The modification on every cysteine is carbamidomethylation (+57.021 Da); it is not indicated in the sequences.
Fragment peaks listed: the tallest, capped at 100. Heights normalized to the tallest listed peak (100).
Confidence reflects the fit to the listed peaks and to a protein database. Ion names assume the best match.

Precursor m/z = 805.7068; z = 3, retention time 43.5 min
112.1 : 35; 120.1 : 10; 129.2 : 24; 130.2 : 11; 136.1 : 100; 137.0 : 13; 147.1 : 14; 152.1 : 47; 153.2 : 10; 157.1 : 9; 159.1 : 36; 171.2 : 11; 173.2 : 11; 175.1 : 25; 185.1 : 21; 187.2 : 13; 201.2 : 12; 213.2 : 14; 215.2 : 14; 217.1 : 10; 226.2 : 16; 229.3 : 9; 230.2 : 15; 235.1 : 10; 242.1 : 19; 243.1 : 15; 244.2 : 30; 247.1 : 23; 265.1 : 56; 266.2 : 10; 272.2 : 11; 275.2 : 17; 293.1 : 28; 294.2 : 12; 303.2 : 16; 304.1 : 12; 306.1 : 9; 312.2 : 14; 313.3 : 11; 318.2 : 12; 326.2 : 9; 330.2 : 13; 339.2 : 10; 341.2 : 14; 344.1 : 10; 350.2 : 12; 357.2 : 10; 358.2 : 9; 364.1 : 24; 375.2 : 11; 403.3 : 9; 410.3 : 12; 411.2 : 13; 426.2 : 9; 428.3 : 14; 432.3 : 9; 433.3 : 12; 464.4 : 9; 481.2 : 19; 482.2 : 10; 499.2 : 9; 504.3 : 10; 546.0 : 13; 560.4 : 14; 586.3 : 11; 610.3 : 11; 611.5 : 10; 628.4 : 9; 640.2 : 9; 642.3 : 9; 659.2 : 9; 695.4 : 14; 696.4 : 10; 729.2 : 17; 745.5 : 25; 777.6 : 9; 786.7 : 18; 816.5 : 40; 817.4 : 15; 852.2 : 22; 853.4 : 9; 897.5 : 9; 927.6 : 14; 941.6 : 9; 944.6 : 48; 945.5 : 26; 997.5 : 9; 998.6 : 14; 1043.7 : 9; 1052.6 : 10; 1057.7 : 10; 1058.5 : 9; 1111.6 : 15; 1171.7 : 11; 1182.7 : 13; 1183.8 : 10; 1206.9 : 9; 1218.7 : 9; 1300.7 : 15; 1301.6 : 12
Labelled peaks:
mz,ion
175.1,y1+ +R
303.2,y2+ +K
152.1,y2++
432.3,y3+ +E
560.4,y4+ +Q
745.5,y6+ +GQ
816.5,y7+ +A
944.6,y8+ +Q
1057.7,y9+ +L
1171.7,y10+ +N
586.3,y10++
1300.7,y11+ +E
729.2,y13++ +GV
852.2,y15++ +MD
293.1,b2+ +EY
364.1,b3+ +A
265.1,a2+
499.2,a4+
136.1,immonium Y
159.1,immonium W
817.4,y7+ M+1
945.5,y8+ M+1
1301.6,y11+ M+1
Likeliest peptide: EYAYWMDGVENLQAGQQEKR (99%)
Molecular formula: C105H155N29O35S | Mass error: +1.0 ppm | Matched intensity: 39% | Source protein: Putative periplasmic trehalase (treA, Q8XDH7) | Order taken from the database: E1-Y2, Y4-W5, M6-D7, G8-V9, G15-Q16

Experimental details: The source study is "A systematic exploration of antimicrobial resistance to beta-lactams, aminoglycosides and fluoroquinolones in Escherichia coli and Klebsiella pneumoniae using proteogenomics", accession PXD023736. Origin (species): Escherichia coli. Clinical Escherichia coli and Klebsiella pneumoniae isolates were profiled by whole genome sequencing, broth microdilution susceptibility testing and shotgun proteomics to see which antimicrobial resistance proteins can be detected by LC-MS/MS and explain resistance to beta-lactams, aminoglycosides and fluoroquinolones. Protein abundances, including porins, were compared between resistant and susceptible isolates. Recorded for this sample: material: cell pellet; medium: Mueller-Hinton II broth; time: overnight culture. Protease used: trypsin. Precursors were fragmented using HCD; instrument: Orbitrap Fusion Lumos. Low-resolution MS/MS; allow 0.5 m/z on fragment masses.